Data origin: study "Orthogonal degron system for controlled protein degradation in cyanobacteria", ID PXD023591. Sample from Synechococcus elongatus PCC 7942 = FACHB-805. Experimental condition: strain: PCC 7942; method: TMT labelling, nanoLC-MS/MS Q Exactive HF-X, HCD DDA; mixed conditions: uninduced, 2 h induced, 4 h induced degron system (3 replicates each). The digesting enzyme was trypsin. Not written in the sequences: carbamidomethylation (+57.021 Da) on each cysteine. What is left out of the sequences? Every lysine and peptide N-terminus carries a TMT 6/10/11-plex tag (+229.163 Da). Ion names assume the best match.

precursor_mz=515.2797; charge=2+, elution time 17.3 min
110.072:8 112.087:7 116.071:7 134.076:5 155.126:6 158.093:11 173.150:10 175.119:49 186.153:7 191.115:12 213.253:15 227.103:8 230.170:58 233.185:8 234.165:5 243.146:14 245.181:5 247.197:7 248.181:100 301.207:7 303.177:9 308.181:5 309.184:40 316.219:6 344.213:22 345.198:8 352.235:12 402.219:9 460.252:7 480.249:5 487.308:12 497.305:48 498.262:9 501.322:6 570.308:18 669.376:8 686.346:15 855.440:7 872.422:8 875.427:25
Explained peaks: 175.119 y1 +R, 460.252 y4 +VAD, 686.346 y6 +PE, 344.213 b1 +N, 570.308 b3 +PE, 669.376 b4 +V, 855.440 b6 +AD, 158.093 y1-NH3, 316.219 a1, 112.087 imm(R-NH3), 230.170 whole tag
Suggested sequence: NPEVADR
Confidence: confident
Competing matches: -
PTMs: only the fixed ones; Theoretical neutral mass: 1028.5454 Da; Precursor error: -0.5 ppm; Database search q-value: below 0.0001; Neutral mass: 1028.545 Da; Residues whose order the peaks leave open: P2-E3, A5-D6